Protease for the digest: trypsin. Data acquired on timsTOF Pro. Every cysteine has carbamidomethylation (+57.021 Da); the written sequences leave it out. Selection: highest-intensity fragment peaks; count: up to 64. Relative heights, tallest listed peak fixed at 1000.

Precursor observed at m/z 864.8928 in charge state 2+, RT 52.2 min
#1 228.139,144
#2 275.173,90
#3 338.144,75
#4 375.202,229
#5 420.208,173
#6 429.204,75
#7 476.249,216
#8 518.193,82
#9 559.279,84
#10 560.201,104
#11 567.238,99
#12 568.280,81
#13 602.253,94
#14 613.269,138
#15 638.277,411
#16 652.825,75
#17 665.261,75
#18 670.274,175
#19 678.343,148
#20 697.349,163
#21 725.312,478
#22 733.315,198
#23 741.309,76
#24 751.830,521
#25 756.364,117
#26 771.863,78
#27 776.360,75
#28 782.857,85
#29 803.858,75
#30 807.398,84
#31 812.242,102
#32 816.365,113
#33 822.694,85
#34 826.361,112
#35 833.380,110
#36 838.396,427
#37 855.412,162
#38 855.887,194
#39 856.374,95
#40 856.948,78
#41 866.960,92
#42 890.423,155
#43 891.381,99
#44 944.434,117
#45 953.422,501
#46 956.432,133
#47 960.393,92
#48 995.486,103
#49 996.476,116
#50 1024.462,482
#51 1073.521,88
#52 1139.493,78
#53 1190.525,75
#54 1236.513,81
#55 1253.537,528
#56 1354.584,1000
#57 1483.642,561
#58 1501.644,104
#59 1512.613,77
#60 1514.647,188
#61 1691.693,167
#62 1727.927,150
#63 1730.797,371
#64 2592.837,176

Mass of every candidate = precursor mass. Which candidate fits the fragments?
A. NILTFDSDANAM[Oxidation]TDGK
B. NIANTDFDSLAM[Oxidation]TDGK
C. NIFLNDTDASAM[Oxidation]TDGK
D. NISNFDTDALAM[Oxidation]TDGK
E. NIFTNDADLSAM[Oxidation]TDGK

E
Tally of matched b and y ions: 5 for A, 9 for B, 8 for C, 6 for D and 15 for E.

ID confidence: confident, 99%
Peaks accounted for:
y13	1354.584
y14-H2O	1483.642
y12	1253.537
y9	953.422
y10	1024.462
y7	725.312
y8	838.396
y6	638.277
b3	375.202
b4	476.249
precursor-H2O^2+	855.887
y4	420.208
y14	1501.644
b8	891.381
y5	567.238
precursor-NH3^2+	856.374
y12-NH3	1236.513
y11	1139.493
b7	776.360